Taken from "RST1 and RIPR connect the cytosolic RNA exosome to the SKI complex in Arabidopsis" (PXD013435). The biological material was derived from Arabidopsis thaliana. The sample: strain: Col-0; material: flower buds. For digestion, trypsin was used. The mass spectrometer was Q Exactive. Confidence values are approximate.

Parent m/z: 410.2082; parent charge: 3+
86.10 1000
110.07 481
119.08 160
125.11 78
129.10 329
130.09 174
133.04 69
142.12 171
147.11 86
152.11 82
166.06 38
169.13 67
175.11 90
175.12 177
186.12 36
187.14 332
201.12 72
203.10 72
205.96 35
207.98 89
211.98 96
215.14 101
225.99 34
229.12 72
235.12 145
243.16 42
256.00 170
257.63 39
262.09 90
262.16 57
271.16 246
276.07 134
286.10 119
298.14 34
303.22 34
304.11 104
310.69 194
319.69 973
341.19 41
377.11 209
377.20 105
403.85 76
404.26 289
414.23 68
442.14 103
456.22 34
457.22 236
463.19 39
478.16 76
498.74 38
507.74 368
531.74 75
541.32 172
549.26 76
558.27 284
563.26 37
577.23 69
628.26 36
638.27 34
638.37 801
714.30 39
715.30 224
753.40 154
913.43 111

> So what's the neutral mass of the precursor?
Applying (m/z − 1.00728) × 3 yields 1227.603 Da.

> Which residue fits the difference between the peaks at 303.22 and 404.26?
Measured gap 101.04 versus residue mass 101.05: a match to threonine (T).

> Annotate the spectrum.
mz,ion
86.10,imm L/I
110.07,imm H
133.04,imm C(cam)
175.11,TT-CO internal
175.12,y1
187.14,a2
203.10,TT internal
215.14,b2
235.12,PH internal
262.09,TC[Carbamidomethyl] internal
262.16,y4-H2O++
271.16,y4++
276.07,C[Carbamidomethyl]D internal
303.22,y2
310.69,y5-H2O++
319.69,y5++
377.11,TC[Carbamidomethyl]D internal
377.20,y6++
404.26,y3
457.22,y7++
478.16,TTC[Carbamidomethyl]D internal
498.74,y8-H2O++
507.74,y8++
541.32,y4
549.26,y9-H2O++
558.27,y9++
638.37,y5
753.40,y6
913.43,y7

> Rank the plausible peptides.
1) LTTC[Carbamidomethyl]DPHTKR, 0.99

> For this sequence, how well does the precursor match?
With a calculated m/z of 410.2083, the error comes to -0.2 ppm.

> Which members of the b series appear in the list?
b2.

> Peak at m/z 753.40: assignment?
It is y6 at m/z 753.40: the last 6 residues (DPHTKR), charge 1+.